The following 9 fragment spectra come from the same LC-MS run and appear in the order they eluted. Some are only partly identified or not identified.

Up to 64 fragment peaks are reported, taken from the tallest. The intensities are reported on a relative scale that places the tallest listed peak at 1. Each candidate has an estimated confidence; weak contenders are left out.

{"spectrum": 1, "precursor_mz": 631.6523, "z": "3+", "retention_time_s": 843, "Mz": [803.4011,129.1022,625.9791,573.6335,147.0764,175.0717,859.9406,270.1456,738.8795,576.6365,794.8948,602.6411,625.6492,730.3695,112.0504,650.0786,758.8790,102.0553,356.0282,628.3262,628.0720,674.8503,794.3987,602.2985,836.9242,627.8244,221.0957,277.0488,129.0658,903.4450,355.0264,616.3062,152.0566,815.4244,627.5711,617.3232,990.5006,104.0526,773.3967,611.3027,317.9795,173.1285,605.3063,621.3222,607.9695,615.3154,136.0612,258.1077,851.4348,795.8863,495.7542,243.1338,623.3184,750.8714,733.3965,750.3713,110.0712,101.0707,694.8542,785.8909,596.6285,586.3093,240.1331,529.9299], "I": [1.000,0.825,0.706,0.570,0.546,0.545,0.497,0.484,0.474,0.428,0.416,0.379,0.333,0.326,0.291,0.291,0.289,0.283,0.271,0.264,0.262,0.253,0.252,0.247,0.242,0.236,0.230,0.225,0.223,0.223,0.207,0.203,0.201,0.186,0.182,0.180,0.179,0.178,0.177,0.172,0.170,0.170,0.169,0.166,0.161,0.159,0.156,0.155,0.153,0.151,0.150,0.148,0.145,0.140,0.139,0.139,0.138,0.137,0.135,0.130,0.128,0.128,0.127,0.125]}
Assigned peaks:
221.0957: y2
605.3063: y5
733.3965: y6
990.5006: y9
495.7542: y9(2+)
674.8503: y12(2+)
738.8795: y13(2+)
803.4011: y14(2+)
859.9406: y15(2+)
573.6335: y15(3+)
602.6411: y16(3+)
175.0717: b2
903.4450: b8
836.9242: b15(2+)
602.2985: y11-17(2+)
730.3695: y13-17(2+)
794.3987: y14-18(2+)
794.8948: y14-17(2+)
851.4348: y15-17(2+)
270.1456: b3-18
147.0764: a2
625.6492: prec-18(3+)
625.9791: prec-17(3+)
129.0658: GA internal
243.1338: IE internal
258.1077: EQ internal
101.0707: Imm-Q
102.0553: Imm-E
104.0526: Imm-M
Peptide: SSIEQKTEGAEKKQQMA
Reliability: near certain
Matched intensity: 57%

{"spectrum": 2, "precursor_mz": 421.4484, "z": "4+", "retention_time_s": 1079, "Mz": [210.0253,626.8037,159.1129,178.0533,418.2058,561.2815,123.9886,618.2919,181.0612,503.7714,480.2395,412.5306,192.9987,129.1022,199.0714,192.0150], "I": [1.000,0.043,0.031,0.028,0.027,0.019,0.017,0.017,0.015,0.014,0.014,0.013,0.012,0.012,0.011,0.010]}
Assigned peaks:
503.7714: y8(2+)
561.2815: y9(2+)
626.8037: y10(2+)
418.2058: y10(3+)
480.2395: y12(3+)
618.2919: y10-17(2+)
Peptide: EDSVMDHHFRKPAN
Reliability: very likely
Matched intensity: 10%

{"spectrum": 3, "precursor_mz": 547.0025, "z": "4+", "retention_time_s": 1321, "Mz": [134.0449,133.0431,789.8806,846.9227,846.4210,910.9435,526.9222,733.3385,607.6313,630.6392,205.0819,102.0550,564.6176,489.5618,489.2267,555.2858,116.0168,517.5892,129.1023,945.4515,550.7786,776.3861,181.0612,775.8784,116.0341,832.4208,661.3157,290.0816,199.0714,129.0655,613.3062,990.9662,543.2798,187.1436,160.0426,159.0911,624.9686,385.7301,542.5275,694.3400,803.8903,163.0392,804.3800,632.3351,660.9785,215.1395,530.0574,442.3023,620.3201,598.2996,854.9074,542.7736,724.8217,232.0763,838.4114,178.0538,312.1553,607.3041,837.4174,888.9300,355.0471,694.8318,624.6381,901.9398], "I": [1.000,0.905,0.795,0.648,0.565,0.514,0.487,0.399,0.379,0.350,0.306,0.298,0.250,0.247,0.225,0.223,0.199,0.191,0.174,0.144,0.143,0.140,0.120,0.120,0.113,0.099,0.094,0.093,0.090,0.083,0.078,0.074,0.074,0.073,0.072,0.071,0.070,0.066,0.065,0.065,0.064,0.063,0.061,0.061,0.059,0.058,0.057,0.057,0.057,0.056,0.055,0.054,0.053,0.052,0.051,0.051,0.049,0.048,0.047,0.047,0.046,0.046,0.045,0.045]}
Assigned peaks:
134.0449: y1
205.0819: y2
215.1395: b2
442.3023: b4
733.3385: b12(2+)
489.2267: b12(3+)
789.8806: b13(2+)
526.9222: b13(3+)
846.4210: b14(2+)
564.6176: b14(3+)
910.9435: b15(2+)
607.6313: b15(3+)
990.9662: b16(2+)
660.9785: b16(3+)
116.0341: y1-18
724.8217: b12-17(2+)
837.4174: b14-18(2+)
901.9398: b15-18(2+)
187.1436: a2
232.0763: C[Carbamidomethyl]A internal
290.0816: EC[Carbamidomethyl] internal
102.0550: Imm-E
133.0431: Imm-C(cam)
489.5618: b12(3+) M+1
661.3157: b16(3+) M+1
846.9227: b14(2+) M+1
Peptide: LTKVHKEC[Carbamidomethyl]C[Carbamidomethyl]HGDLLEC[Carbamidomethyl]AD
Reliability: very likely
Matched intensity: 69%

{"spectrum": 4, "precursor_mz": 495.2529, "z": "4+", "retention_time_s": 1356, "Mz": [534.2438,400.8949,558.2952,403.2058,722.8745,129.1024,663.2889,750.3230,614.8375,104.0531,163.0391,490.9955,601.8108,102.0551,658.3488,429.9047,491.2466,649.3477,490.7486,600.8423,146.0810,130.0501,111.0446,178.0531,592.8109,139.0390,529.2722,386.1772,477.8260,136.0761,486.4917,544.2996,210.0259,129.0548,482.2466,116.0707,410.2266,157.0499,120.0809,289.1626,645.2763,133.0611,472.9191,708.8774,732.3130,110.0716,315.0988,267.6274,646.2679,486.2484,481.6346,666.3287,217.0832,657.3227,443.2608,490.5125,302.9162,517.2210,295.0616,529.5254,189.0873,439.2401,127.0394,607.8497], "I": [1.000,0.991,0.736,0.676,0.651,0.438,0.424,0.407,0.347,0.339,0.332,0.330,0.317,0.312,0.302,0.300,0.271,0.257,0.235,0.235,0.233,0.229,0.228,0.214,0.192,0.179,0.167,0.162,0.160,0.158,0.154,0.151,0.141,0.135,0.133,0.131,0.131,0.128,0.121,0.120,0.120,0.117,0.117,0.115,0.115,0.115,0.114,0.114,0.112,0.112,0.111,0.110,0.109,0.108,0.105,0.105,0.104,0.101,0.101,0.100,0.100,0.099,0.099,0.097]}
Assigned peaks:
133.0611: y1
289.1626: y2
403.2058: y3
534.2438: y4
267.6274: y4(2+)
663.2889: y5
750.3230: y6
558.2952: b9(2+)
614.8375: b10(2+)
410.2266: b10(3+)
658.3488: b11(2+)
439.2401: b11(3+)
722.8745: b12(2+)
386.1772: y3-17
517.2210: y4-17
645.2763: y5-18
646.2679: y5-17
732.3130: y6-18
649.3477: b11-18(2+)
490.7486: prec-18(4+)
490.9955: prec-17(4+)
189.0873: SE-28 internal
217.0832: SE internal
102.0551: Imm-E
104.0531: Imm-M
491.2466: prec-17(4+) M+1
Peptide: DDLRRTKTEISEMNRN
Reliability: very likely
Matched intensity: 52%

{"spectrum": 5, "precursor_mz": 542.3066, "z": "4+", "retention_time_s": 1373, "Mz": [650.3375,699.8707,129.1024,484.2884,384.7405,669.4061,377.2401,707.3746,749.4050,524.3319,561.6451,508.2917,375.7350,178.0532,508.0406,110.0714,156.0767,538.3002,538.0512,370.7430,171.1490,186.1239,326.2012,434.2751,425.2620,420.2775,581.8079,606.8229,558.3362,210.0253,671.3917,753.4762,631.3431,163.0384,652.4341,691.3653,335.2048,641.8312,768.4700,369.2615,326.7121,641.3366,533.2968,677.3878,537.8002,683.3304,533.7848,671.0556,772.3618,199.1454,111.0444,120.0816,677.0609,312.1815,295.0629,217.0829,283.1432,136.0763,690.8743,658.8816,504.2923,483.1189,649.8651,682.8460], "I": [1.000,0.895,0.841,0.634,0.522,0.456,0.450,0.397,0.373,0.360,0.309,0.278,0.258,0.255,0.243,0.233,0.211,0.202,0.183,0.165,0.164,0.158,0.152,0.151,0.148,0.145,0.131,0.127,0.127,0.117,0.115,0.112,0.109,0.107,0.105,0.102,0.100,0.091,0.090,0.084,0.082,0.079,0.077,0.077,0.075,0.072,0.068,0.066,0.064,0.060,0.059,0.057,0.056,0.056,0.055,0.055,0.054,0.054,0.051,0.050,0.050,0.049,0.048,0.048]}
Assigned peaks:
156.0767: y1
312.1815: y2
425.2620: y3
524.3319: y4
652.4341: y5
326.7121: y5(2+)
753.4762: y6
377.2401: y6(2+)
606.8229: y10(2+)
650.3375: y11(2+)
699.8707: y12(2+)
749.4050: y13(2+)
561.6451: y15(3+)
369.2615: b3
484.2884: b4
669.4061: b6
335.2048: b6(2+)
768.4700: b7
384.7405: b7(2+)
434.2751: b8(2+)
649.8651: b12(2+)
707.3746: b13(2+)
671.0556: b18(3+)
533.7848: y9-17(2+)
641.8312: y11-17(2+)
690.8743: y12-18(2+)
691.3653: y12-17(2+)
326.2012: b6-18(2+)
375.7350: b7-18(2+)
641.3366: b12-17(2+)
537.8002: prec-18(4+)
538.0512: prec-17(4+)
171.1490: VV-28 internal
186.1239: GK internal
199.1454: VV internal
217.0829: SE internal
110.0714: Imm-H
538.3002: prec-17(4+) M+1
671.3917: b18(3+) M+1
Peptide: RIVDGKVVSETNDTKVLRH
Reliability: near certain
Matched intensity: 73%

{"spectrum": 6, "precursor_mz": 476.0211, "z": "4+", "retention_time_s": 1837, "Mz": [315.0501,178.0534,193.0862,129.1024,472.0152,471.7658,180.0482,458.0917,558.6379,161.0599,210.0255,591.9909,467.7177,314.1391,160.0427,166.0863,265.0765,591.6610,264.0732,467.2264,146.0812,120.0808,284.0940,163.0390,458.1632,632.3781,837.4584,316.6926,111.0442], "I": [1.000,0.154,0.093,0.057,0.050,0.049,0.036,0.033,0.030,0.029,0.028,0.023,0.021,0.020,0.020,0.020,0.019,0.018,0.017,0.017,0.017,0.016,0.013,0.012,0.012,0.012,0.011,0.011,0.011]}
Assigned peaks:
632.3781: y5
316.6926: y5(2+)
837.4584: y14(2+)
558.6379: y14(3+)
591.6610: y15(3+)
129.1024: y1-18
471.7658: prec-17(4+)
120.0808: Imm-F
472.0152: prec-17(4+) M+1
591.9909: y15(3+) M+1
Peptide: KVSAQEVRKENPLQFK
Reliability: toss-up

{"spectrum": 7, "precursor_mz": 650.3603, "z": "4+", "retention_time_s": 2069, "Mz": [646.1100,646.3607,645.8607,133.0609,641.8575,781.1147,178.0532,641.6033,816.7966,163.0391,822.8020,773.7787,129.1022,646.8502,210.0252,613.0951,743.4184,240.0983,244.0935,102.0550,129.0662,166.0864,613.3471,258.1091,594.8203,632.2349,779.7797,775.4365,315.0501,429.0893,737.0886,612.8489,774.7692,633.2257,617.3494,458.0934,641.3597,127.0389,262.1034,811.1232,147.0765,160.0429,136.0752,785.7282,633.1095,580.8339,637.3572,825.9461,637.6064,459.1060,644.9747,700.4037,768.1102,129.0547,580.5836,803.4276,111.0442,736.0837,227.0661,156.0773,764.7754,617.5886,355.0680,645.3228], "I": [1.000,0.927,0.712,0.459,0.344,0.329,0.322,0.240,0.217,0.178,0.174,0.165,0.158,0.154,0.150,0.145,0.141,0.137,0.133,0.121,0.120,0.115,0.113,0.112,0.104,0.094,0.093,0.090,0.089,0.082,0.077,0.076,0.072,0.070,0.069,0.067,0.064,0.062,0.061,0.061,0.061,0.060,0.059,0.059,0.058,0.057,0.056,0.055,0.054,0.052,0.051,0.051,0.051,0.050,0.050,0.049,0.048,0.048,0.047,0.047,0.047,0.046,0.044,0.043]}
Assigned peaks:
133.0609: y1
262.1034: y2
803.4276: y7
700.4037: y18(3+)
743.4184: y19(3+)
781.1147: y20(3+)
258.1091: b2
779.7797: b20(3+)
822.8020: b21(3+)
244.0935: y2-18
240.0983: b2-18
825.9461: b14-17(2+)
102.0550: a1
645.8607: prec-18(4+)
646.1100: prec-17(4+)
646.3607: prec-17(4+) M+1
Peptide: EQLEQTKRVKANLEKAKQTLEN
Reliability: very likely
Matched intensity: 50%

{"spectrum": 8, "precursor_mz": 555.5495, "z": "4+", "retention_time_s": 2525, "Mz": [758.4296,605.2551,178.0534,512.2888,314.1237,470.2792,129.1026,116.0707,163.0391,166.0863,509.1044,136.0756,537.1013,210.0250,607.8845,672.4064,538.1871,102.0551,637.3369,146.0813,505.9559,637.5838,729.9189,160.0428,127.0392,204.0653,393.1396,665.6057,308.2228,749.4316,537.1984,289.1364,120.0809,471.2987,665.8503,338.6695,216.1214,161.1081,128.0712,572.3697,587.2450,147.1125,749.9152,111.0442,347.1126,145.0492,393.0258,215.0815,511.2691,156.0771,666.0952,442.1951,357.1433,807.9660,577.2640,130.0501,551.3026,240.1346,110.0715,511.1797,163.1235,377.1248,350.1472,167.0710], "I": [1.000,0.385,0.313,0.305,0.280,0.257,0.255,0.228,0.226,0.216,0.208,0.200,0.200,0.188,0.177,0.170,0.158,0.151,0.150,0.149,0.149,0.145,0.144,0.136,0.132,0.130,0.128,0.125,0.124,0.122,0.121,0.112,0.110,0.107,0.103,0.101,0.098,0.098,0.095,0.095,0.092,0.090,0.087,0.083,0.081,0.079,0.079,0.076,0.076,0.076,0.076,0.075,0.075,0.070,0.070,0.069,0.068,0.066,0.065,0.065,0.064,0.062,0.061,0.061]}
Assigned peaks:
147.1125: y1
572.3697: y10(2+)
607.8845: y11(2+)
672.4064: y12(2+)
729.9189: y13(2+)
758.4296: y14(2+)
505.9559: y14(3+)
807.9660: y15(2+)
240.1346: b2
442.1951: b4
605.2551: b5
129.1026: y1-18
749.4316: y14-18(2+)
749.9152: y14-17(2+)
587.2450: b5-18
577.2640: a5
102.0551: Imm-E
136.0756: Imm-Y
Peptide: [Gln->pyro-Glu]-QKDSYVGDEAQSKRGILTLK
Reliability: very likely
Matched intensity: 36%

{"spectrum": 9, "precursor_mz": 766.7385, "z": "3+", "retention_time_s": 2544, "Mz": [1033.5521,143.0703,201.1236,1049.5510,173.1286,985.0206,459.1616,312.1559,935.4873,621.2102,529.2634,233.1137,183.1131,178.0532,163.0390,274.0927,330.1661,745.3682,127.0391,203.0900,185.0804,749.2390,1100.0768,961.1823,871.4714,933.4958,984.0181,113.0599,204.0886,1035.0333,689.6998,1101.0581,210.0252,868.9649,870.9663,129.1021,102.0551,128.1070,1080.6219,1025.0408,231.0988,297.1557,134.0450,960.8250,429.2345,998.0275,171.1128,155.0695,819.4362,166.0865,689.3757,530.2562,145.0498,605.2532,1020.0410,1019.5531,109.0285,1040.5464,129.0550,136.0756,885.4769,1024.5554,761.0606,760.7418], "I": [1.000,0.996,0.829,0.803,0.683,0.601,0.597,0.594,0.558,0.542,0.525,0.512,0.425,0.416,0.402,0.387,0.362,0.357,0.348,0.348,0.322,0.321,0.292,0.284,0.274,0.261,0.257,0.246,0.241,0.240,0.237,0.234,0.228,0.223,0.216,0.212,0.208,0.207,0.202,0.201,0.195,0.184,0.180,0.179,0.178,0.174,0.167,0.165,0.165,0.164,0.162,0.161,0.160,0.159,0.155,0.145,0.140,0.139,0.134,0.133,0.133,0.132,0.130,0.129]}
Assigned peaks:
134.0450: y1
233.1137: y2
529.2634: y6
870.9663: y19(2+)
935.4873: y20(2+)
985.0206: y21(2+)
1049.5510: y22(2+)
1100.0768: y23(2+)
201.1236: b2
330.1661: b3
429.2345: b4
885.4769: b18(2+)
998.0275: b21(2+)
1033.5521: b22(2+)
1040.5464: y22-18(2+)
183.1131: b2-18
312.1559: b3-18
1025.0408: b22-17(2+)
173.1286: a2
761.0606: prec-17(3+)
171.1128: LG internal
231.0988: TE internal
297.1557: PGAA internal
102.0551: Imm-E
871.4714: y19(2+) M+1
Peptide: VTEVENGGSLGSKKGVNLPGAAVD
Reliability: very likely
Matched intensity: 48%

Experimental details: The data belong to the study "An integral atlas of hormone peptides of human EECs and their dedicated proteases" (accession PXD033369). The sample originates from Homo sapiens. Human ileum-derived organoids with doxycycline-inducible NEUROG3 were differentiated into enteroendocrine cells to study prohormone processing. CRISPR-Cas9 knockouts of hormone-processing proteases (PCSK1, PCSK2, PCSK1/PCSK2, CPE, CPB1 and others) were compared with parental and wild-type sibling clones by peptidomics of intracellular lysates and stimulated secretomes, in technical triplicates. Sample details: genotype: CPE knockout. Protease digestion: not performed. MS instrument: Orbitrap Exploris 480.